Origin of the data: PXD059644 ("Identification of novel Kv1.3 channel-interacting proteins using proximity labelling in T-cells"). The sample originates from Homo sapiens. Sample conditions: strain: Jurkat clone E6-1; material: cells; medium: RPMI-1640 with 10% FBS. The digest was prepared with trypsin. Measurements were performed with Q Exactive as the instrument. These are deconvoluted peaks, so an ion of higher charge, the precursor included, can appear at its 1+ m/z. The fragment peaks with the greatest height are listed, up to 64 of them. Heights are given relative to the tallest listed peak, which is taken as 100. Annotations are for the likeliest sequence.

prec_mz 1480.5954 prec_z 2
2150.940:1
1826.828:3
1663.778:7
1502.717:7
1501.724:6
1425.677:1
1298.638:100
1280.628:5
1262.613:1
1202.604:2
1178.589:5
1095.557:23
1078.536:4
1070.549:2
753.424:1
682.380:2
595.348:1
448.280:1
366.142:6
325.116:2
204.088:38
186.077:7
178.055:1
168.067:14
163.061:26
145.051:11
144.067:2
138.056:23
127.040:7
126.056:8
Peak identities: [(448.280, "y4"), (595.348, "y5 +F"), (682.380, "y6 +S"), (753.424, "y7 +A"), (138.056, "ox HexNAc fragment"), (144.067, "ox HexNAc fragment"), (168.067, "ox HexNAc-2H2O"), (186.077, "ox HexNAc-H2O"), (204.088, "ox HexNAc"), (366.142, "ox HexHexNAc"), (1095.557, "Y0"), (1298.638, "Y1"), (1501.724, "Y2"), (1663.778, "Y3"), (1502.717, "Y2 M+1")]
Proposed peptide: MPN(+1864.63)ASFSTLK [high, 90%]
Formula: C118H194N14O70S
Mass error: -0.3 ppm
Matched intensity: 76%
Backbone bonds with an ion: 4 of 9
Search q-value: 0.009
Measured neutral mass: 2959.176 Da
Residues the ladder does not order: M1-N3, S7-K10